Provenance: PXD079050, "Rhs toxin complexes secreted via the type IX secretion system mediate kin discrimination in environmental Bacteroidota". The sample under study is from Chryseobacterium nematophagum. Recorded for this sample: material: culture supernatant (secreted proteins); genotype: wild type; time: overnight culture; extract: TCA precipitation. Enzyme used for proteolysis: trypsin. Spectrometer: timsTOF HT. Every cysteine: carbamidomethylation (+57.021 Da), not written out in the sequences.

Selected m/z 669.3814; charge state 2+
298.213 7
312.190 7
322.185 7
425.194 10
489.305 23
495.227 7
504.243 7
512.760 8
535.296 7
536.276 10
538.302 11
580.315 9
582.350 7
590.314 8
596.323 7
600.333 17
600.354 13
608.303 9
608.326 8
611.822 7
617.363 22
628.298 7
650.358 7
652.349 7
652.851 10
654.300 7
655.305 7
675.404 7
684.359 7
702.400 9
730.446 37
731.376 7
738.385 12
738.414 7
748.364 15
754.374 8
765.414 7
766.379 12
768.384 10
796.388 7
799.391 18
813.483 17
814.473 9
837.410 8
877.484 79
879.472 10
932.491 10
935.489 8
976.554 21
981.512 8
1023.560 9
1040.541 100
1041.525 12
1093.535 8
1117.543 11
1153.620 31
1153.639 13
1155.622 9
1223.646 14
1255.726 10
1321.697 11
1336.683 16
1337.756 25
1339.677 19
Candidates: {"IAIYM[+15.9949]IQTIQK": "99%"}
Chemical formula: C61H104N14O17S
Calculated mass: 1336.7425 Da
Matched intensity: 45%
Bond coverage: 6 of 10
Neutral mass: 1336.748 Da
What each peak is: 298.213 = b_3 | 489.305 = y_4 | 495.227 = int AIYM[+15.9949] | 580.315 = a_5 | 600.333 = y_5-NH3 | 608.303 = b_5 | 617.363 = y_5 | 730.446 = y_6 | 813.483 = y_7-CH4SO | 877.484 = y_7 | 932.491 = b_8-H2O | 1040.541 = y_8 | 1153.620 = y_9 | 1337.756 = precursor